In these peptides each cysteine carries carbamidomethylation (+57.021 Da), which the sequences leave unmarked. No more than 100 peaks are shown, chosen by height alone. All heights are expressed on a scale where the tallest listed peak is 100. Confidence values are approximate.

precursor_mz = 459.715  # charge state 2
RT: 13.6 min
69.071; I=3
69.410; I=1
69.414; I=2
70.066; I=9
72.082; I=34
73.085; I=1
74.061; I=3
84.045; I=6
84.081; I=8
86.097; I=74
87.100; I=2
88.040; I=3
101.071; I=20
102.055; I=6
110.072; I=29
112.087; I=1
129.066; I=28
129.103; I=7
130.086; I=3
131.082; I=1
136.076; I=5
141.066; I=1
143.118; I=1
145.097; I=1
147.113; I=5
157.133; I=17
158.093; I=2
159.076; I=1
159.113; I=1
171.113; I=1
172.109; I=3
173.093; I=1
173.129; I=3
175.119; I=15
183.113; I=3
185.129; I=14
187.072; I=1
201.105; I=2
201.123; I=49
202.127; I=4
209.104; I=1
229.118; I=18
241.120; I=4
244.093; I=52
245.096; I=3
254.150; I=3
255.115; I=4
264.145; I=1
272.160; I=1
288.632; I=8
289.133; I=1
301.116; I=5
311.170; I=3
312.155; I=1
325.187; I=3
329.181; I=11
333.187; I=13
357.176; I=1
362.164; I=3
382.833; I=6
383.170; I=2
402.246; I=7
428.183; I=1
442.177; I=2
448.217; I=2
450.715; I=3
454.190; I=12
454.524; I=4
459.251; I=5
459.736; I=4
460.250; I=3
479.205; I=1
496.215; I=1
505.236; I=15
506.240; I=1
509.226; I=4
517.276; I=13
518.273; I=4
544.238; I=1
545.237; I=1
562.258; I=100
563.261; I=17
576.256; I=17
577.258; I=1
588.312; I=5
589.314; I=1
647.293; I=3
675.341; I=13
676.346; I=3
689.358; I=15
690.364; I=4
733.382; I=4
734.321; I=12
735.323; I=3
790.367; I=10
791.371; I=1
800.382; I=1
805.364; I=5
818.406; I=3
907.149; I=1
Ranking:
#1 GADIGGDASR (99%)
Modified residues: none
Share of listed intensity explained: 58%
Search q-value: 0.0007
Observed mass: 917.415 Da
Stretches of unproven order: G1-A2, A8-S9
Fragment matches:
  175.119 y1
  333.187 y3
  448.217 y4
  505.236 y5
  562.258 y6
  675.341 y7
  790.367 y8
  129.066 b2
  244.093 b3
  357.176 b4
  158.093 y1-NH3
  101.071 a2
  329.181 a4
  450.715 precursor-H2O 2+
  131.082 internal AS-CO
  141.066 internal AS-H2O
  143.118 internal IG-CO
  159.076 internal AS
  171.113 internal IG
  187.072 internal AD
  201.123 internal DI-CO
  229.118 internal DI
  301.116 internal GGDA
  86.097 immonium L/I
  88.040 immonium D
  112.087 immonium R-NH3
  87.100 immonium L/I isotope
  202.127 internal DI-CO isotope
  245.096 b3 isotope
  506.240 y5 isotope
  563.261 y6 isotope
  676.346 y7 isotope
  791.371 y8 isotope

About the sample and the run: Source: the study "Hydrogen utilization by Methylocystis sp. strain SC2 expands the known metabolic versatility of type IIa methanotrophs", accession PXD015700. Species: Methylocystis hydrogenophila. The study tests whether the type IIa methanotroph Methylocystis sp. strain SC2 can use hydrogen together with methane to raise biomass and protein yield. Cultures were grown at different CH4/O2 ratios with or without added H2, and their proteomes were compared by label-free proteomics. Sample conditions: strain: SC2; material: cells. The digestion used trypsin. The instrument used was Q Exactive.